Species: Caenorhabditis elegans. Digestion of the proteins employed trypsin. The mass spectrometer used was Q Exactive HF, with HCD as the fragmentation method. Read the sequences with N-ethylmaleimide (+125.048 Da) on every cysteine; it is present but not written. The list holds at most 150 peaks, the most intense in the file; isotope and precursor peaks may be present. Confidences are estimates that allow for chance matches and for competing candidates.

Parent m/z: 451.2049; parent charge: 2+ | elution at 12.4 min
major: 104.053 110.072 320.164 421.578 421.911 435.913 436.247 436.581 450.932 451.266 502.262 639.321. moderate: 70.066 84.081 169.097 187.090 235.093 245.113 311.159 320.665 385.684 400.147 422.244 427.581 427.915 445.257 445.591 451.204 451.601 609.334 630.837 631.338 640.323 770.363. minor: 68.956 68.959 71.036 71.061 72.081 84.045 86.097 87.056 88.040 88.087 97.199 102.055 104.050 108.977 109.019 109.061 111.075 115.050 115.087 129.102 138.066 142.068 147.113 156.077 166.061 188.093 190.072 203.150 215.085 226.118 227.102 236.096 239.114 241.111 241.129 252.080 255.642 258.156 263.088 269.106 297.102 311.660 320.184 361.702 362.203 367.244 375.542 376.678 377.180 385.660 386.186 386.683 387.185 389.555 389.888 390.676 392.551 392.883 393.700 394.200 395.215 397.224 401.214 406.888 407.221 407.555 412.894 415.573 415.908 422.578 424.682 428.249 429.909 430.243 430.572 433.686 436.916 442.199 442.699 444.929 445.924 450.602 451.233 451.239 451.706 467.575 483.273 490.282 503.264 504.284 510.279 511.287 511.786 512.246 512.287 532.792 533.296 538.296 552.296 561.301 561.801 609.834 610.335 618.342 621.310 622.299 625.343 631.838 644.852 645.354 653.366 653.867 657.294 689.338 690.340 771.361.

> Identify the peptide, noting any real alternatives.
{"MMHTRPE": "95%"}

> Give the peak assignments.
- 70.066: imm(P)
- 84.045: imm(E-H2O)
- 102.055: imm(E)
- 104.053: imm(M)
- 110.072: imm(H)
- 111.075: imm(H)+i
- 227.102: y2-H2O
- 235.093: a2
- 236.096: a2+i
- 245.113: y2
- 263.088: b2
- 311.159: y5-H2O²⁺
- 311.660: y5-H2O²⁺+i
- 320.164: y5²⁺
- 320.665: y5²⁺+i
- 376.678: y6-H2O²⁺
- 377.180: y6-H2O²⁺+i
- 385.684: y6²⁺
- 386.186: y6²⁺+i
- 395.215: internal-HTR
- 400.147: b3
- 401.214: y3
- 442.199: parent-H2O²⁺
- 442.699: parent-H2O²⁺+i
- 451.204: parent²⁺
- 502.262: y4
- 503.264: y4+i
- 621.310: y5-H2O
- 622.299: y5-NH3
- 639.321: y5
- 640.323: y5+i
- 657.294: b5
- 770.363: y6
- 771.361: y6+i